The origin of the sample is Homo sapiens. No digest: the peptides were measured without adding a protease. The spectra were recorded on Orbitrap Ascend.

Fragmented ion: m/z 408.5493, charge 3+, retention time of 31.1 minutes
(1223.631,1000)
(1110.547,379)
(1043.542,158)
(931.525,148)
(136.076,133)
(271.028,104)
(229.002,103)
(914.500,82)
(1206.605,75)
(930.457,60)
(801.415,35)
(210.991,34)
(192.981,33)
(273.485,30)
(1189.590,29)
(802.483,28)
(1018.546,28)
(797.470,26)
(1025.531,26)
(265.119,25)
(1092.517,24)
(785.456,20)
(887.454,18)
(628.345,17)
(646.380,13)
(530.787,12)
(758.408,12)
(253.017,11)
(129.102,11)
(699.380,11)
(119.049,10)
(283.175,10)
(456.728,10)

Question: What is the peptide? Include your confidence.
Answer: YEERMARRL
Reliability: high, 99%
Other candidates: none found

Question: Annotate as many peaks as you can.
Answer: [(646.380, "y_5"), (802.483, "y_6"), (931.525, "y_7"), (530.787, "y_8++"), (785.456, "y_6-NH3"), (914.500, "y_7-NH3"), (1043.542, "y_8-NH3"), (265.119, "a_2"), (1223.631, "prec"), (136.076, "imm Y")]

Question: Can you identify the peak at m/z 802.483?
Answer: m/z 802.483 corresponds to y_6, i.e. the last 6 residues (RMARRL), charge 1+.